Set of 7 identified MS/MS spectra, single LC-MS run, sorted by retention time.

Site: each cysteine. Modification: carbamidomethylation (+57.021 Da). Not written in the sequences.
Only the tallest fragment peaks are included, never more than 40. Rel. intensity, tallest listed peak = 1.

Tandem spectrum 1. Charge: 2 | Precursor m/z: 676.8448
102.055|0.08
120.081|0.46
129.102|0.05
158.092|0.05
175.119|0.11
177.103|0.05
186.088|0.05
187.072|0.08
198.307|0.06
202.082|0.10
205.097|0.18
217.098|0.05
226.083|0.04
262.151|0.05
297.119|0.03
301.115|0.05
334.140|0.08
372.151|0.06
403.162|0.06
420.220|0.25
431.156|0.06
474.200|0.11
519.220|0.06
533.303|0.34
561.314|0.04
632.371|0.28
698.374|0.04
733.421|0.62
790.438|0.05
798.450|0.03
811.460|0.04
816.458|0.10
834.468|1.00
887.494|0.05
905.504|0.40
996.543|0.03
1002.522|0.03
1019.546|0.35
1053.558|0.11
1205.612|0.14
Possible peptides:
  FGENATTVISASR (confidence 99%)
Fragment ions:
102.055|0.08 [immonium E]
120.081|0.46 [immonium F]
129.102|0.05 [unassigned]
158.092|0.05 [y1-NH3+]
175.119|0.11 [y1+]
177.103|0.05 [a2+]
186.088|0.05 [internal NA]
187.072|0.08 [internal GE]
198.307|0.06 [unassigned]
202.082|0.10 [unassigned]
205.097|0.18 [b2+]
217.098|0.05 [unassigned]
226.083|0.04 [unassigned]
262.151|0.05 [y2+]
297.119|0.03 [unassigned]
301.115|0.05 [internal GEN]
334.140|0.08 [b3+]
372.151|0.06 [internal GENA]
403.162|0.06 [unassigned]
420.220|0.25 [y4+]
431.156|0.06 [b4-NH3+]
474.200|0.11 [unassigned]
519.220|0.06 [b5+]
533.303|0.34 [y5+]
561.314|0.04 [unassigned]
632.371|0.28 [y6+]
698.374|0.04 [unassigned]
733.421|0.62 [y7+]
790.438|0.05 [unassigned]
798.450|0.03 [unassigned]
811.460|0.04 [unassigned]
816.458|0.10 [y8-H2O+]
834.468|1.00 [y8+]
887.494|0.05 [y9-H2O+]
905.504|0.40 [y9+]
996.543|0.03 [unassigned]
1002.522|0.03 [y10-NH3+]
1019.546|0.35 [y10+]
1053.558|0.11 [unassigned]
1205.612|0.14 [y12+]

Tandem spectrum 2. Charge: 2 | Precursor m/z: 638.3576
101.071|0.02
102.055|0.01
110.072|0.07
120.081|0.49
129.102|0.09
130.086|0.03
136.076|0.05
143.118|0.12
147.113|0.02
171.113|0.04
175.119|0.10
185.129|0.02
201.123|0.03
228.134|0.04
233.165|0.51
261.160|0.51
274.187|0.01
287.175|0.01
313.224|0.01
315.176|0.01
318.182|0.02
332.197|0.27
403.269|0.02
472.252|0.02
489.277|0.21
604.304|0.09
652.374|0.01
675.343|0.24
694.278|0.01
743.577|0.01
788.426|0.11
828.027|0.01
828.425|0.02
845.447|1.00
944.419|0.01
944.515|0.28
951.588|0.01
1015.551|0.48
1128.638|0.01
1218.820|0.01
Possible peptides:
  FLAVGLADNTVR (confidence 99%)
Fragment ions:
101.071|0.02 [unassigned]
102.055|0.01 [unassigned]
110.072|0.07 [unassigned]
120.081|0.49 [immonium F]
129.102|0.09 [unassigned]
130.086|0.03 [unassigned]
136.076|0.05 [unassigned]
143.118|0.12 [internal AV-CO]
147.113|0.02 [unassigned]
171.113|0.04 [internal AV]
175.119|0.10 [y1+]
185.129|0.02 [internal LA]
201.123|0.03 [internal TV]
228.134|0.04 [internal AVG]
233.165|0.51 [a2+]
261.160|0.51 [b2+]
274.187|0.01 [y2+]
287.175|0.01 [unassigned]
313.224|0.01 [unassigned]
315.176|0.01 [unassigned]
318.182|0.02 [unassigned]
332.197|0.27 [b3+]
403.269|0.02 [unassigned]
472.252|0.02 [y4-NH3+]
489.277|0.21 [y4+]
604.304|0.09 [y5+]
652.374|0.01 [unassigned]
675.343|0.24 [y6+]
694.278|0.01 [unassigned]
743.577|0.01 [unassigned]
788.426|0.11 [y7+]
828.027|0.01 [unassigned]
828.425|0.02 [y8-NH3+]
845.447|1.00 [y8+]
944.419|0.01 [unassigned]
944.515|0.28 [y9+]
951.588|0.01 [unassigned]
1015.551|0.48 [y10+]
1128.638|0.01 [y11+]
1218.820|0.01 [unassigned]

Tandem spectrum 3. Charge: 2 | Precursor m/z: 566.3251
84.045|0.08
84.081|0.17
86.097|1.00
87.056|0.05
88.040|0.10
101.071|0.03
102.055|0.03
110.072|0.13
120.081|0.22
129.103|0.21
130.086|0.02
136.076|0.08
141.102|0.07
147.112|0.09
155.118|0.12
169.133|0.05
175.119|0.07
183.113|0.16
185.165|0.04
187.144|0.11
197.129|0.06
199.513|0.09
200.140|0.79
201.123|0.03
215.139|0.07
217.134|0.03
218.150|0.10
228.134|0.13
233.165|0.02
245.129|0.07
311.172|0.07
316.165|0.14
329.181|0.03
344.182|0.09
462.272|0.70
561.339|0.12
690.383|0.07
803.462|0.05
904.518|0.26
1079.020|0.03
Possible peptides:
  NITIEVPFAK (confidence 99%)
Fragment ions:
84.045|0.08 [immonium E-H2O]
84.081|0.17 [immonium K-NH3]
86.097|1.00 [immonium L/I]
87.056|0.05 [a1+]
88.040|0.10 [unassigned]
101.071|0.03 [unassigned]
102.055|0.03 [immonium E]
110.072|0.13 [unassigned]
120.081|0.22 [immonium F]
129.103|0.21 [y1-H2O+]
130.086|0.02 [y1-NH3+]
136.076|0.08 [unassigned]
141.102|0.07 [unassigned]
147.112|0.09 [y1+]
155.118|0.12 [unassigned]
169.133|0.05 [internal VP-CO]
175.119|0.07 [unassigned]
183.113|0.16 [unassigned]
185.165|0.04 [unassigned]
187.144|0.11 [internal IT-CO]
197.129|0.06 [internal VP]
199.513|0.09 [unassigned]
200.140|0.79 [a2+]
201.123|0.03 [y2-NH3+]
215.139|0.07 [internal IT]
217.134|0.03 [internal PF-CO]
218.150|0.10 [y2+]
228.134|0.13 [b2+]
233.165|0.02 [unassigned]
245.129|0.07 [internal PF]
311.172|0.07 [b3-H2O+]
316.165|0.14 [internal PFA]
329.181|0.03 [b3+]
344.182|0.09 [internal TIE]
462.272|0.70 [y4+]
561.339|0.12 [y5+]
690.383|0.07 [y6+]
803.462|0.05 [y7+]
904.518|0.26 [y8+]
1079.020|0.03 [unassigned]

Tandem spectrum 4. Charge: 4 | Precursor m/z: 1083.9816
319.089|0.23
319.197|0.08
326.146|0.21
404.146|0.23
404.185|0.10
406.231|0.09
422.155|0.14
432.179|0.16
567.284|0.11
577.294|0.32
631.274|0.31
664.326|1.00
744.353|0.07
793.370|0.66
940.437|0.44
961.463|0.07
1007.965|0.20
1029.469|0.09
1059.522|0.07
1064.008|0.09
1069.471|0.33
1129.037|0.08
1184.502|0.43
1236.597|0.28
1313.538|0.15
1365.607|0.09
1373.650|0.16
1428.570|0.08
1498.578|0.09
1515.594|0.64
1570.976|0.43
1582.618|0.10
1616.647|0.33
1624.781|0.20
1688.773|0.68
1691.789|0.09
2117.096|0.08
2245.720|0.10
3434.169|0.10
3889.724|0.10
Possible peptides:
  [Acetyl]-M[Oxidation]EIQAIHQNLHWEPNNIQNANYTSDEDEFESGNSTAK (confidence 99%)
Fragment ions:
319.089|0.23 [b2+]
319.197|0.08 [y3+]
326.146|0.21 [internal PNN]
404.146|0.23 [unassigned]
404.185|0.10 [a3+]
406.231|0.09 [y4+]
422.155|0.14 [unassigned]
432.179|0.16 [b3+]
567.284|0.11 [internal PNNIQ]
577.294|0.32 [y6+]
631.274|0.31 [b5+]
664.326|1.00 [y7+]
744.353|0.07 [b6+]
793.370|0.66 [y8+]
940.437|0.44 [y9+]
961.463|0.07 [unassigned]
1007.965|0.20 [unassigned]
1029.469|0.09 [unassigned]
1059.522|0.07 [b9-CH4SO+]
1064.008|0.09 [b17++]
1069.471|0.33 [y10+]
1129.037|0.08 [unassigned]
1184.502|0.43 [y11+]
1236.597|0.28 [b10+]
1313.538|0.15 [y12+]
1365.607|0.09 [unassigned]
1373.650|0.16 [b11+]
1428.570|0.08 [y13+]
1498.578|0.09 [y14-NH3+]
1515.594|0.64 [y14+]
1570.976|0.43 [unassigned]
1582.618|0.10 [unassigned]
1616.647|0.33 [y15+]
1624.781|0.20 [b13-CH4SO+]
1688.773|0.68 [b13+]
1691.789|0.09 [unassigned]
2117.096|0.08 [unassigned]
2245.720|0.10 [unassigned]
3434.169|0.10 [unassigned]
3889.724|0.10 [unassigned]

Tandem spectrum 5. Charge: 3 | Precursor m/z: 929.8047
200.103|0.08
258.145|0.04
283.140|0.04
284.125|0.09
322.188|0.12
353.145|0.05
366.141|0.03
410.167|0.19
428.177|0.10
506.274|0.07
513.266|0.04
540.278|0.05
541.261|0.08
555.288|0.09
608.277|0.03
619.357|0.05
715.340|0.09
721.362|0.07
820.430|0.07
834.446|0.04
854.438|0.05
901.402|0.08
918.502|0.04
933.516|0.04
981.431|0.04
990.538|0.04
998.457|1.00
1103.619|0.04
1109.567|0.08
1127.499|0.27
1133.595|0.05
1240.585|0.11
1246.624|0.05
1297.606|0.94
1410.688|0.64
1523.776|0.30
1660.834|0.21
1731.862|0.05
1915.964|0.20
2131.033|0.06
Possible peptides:
  QATSGLVTNPSAHLIGLEPGETYEFR (confidence 99%)
Fragment ions:
200.103|0.08 [b2+]
258.145|0.04 [internal SGL]
283.140|0.04 [b3-H2O+]
284.125|0.09 [b3-NH3+]
322.188|0.12 [y2+]
353.145|0.05 [unassigned]
366.141|0.03 [unassigned]
410.167|0.19 [unassigned]
428.177|0.10 [b5-NH3+]
506.274|0.07 [internal PSAHL]
513.266|0.04 [unassigned]
540.278|0.05 [b6-H2O+]
541.261|0.08 [b6-NH3+]
555.288|0.09 [unassigned]
608.277|0.03 [unassigned]
619.357|0.05 [internal PSAHLI]
715.340|0.09 [y5+]
721.362|0.07 [unassigned]
820.430|0.07 [unassigned]
834.446|0.04 [unassigned]
854.438|0.05 [b9-H2O+]
901.402|0.08 [y7+]
918.502|0.04 [unassigned]
933.516|0.04 [unassigned]
981.431|0.04 [y8-NH3+]
990.538|0.04 [unassigned]
998.457|1.00 [y8+]
1103.619|0.04 [unassigned]
1109.567|0.08 [b12-H2O+]
1127.499|0.27 [y9+]
1133.595|0.05 [unassigned]
1240.585|0.11 [y10+]
1246.624|0.05 [b13-H2O+]
1297.606|0.94 [y11+]
1410.688|0.64 [y12+]
1523.776|0.30 [y13+]
1660.834|0.21 [y14+]
1731.862|0.05 [y15+]
1915.964|0.20 [y17+]
2131.033|0.06 [y19+]

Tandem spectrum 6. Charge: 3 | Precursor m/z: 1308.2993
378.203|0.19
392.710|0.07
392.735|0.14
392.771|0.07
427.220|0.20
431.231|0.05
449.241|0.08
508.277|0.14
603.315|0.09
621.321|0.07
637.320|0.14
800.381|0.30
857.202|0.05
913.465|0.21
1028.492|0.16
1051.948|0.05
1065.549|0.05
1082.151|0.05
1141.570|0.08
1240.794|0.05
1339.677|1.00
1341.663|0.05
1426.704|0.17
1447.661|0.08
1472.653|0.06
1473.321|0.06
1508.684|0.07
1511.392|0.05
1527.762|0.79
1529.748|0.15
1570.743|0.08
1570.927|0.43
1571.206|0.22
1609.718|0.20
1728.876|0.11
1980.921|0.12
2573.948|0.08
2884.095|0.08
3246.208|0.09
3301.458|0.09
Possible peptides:
  TYLATATAEDDREATGSNINTSITSPTLDIYEFDVK (confidence 90%)
Fragment ions:
378.203|0.19 [b3+]
392.710|0.07 [unassigned]
392.735|0.14 [unassigned]
392.771|0.07 [unassigned]
427.220|0.20 [internal PTLD]
431.231|0.05 [b4-H2O+]
449.241|0.08 [b4+]
508.277|0.14 [y4+]
603.315|0.09 [b6-H2O+]
621.321|0.07 [b6+]
637.320|0.14 [y5+]
800.381|0.30 [y6+]
857.202|0.05 [unassigned]
913.465|0.21 [y7+]
1028.492|0.16 [y8+]
1051.948|0.05 [unassigned]
1065.549|0.05 [unassigned]
1082.151|0.05 [unassigned]
1141.570|0.08 [y9+]
1240.794|0.05 [unassigned]
1339.677|1.00 [y11+]
1341.663|0.05 [unassigned]
1426.704|0.17 [y12+]
1447.661|0.08 [unassigned]
1472.653|0.06 [unassigned]
1473.321|0.06 [unassigned]
1508.684|0.07 [b14+]
1511.392|0.05 [unassigned]
1527.762|0.79 [y13+]
1529.748|0.15 [unassigned]
1570.743|0.08 [unassigned]
1570.927|0.43 [unassigned]
1571.206|0.22 [unassigned]
1609.718|0.20 [b15+]
1728.876|0.11 [unassigned]
1980.921|0.12 [b19+]
2573.948|0.08 [unassigned]
2884.095|0.08 [unassigned]
3246.208|0.09 [unassigned]
3301.458|0.09 [unassigned]

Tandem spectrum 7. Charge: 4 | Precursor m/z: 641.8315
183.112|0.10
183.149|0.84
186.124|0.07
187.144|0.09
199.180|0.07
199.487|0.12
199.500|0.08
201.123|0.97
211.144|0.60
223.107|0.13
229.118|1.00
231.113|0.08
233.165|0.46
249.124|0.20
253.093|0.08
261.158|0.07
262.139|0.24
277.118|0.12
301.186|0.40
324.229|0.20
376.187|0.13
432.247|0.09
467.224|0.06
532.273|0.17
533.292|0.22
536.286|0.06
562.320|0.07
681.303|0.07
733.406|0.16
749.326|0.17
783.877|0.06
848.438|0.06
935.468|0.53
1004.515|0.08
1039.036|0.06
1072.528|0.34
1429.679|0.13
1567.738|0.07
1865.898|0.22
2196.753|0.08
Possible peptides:
  VEFLPILWHDELHSDTVTGLDK (confidence 99%)
Fragment ions:
183.112|0.10 [unassigned]
183.149|0.84 [internal LP-CO]
186.124|0.07 [unassigned]
187.144|0.09 [unassigned]
199.180|0.07 [unassigned]
199.487|0.12 [unassigned]
199.500|0.08 [unassigned]
201.123|0.97 [a2+]
211.144|0.60 [internal LP]
223.107|0.13 [unassigned]
229.118|1.00 [b2+]
231.113|0.08 [unassigned]
233.165|0.46 [internal FL-CO]
249.124|0.20 [internal EF-CO]
253.093|0.08 [internal HD]
261.158|0.07 [internal FL]
262.139|0.24 [y2+]
277.118|0.12 [internal EF]
301.186|0.40 [unassigned]
324.229|0.20 [internal LPI]
376.187|0.13 [b3+]
432.247|0.09 [y4+]
467.224|0.06 [internal ELHS]
532.273|0.17 [unassigned]
533.292|0.22 [y5+]
536.286|0.06 [unassigned]
562.320|0.07 [unassigned]
681.303|0.07 [unassigned]
733.406|0.16 [y7+]
749.326|0.17 [unassigned]
783.877|0.06 [y14++]
848.438|0.06 [y8+]
935.468|0.53 [y9+]
1004.515|0.08 [unassigned]
1039.036|0.06 [unassigned]
1072.528|0.34 [y10+]
1429.679|0.13 [y13+]
1567.738|0.07 [unassigned]
1865.898|0.22 [y16+]
2196.753|0.08 [unassigned]

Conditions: The material is from Schistosoma mansoni. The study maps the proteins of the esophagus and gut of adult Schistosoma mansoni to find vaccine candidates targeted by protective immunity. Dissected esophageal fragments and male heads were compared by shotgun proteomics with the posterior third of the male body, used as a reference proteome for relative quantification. Experimental condition: material: esophageal fragment; time: adult, 45 days after mouse infection. Enzyme: trypsin.